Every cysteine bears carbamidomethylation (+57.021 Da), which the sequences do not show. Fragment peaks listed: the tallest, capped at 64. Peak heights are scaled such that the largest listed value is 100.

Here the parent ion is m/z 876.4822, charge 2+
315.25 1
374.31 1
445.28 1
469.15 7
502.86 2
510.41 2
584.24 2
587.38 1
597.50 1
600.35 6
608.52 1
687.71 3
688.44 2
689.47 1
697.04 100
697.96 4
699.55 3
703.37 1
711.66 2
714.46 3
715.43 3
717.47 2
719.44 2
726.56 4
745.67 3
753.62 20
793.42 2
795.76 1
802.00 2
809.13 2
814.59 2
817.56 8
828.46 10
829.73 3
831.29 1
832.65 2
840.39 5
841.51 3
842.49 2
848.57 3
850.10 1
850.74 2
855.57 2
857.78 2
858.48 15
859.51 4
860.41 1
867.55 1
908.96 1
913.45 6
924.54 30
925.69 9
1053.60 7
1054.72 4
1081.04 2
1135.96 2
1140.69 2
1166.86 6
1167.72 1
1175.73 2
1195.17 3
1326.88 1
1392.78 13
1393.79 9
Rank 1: FVIPELEPLNPENLK (prob. 99%)
Mods: none | Formula: C82H130N18O24 | Precursor mass error: -0.4 ppm | Intensity explained: 61% | Backbone bonds with an ion: 7 of 14 | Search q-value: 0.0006 | Protein's organism: Thermaerobacillus caldiproteolyticus | Neutral mass: 1750.950 Da
Peak assignments:
  374.31 y3
  600.35 y5
  714.46 y6
  924.54 y8
  1053.60 y9
  1392.78 y12
  697.04 y12²⁺
  753.62 y13²⁺
  699.55 b6
  828.46 b7
  925.69 y8 isotope
  1054.72 y9 isotope
  1393.79 y12 isotope

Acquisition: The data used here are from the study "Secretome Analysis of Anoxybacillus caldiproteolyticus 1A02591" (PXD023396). Sample species: Thermaerobacillus caldiproteolyticus. Enzymatic digestion was performed using trypsin. Fragmentation by CID; spectra measured on LTQ Orbitrap Elite. Fragment m/z values are accurate only to about 0.5.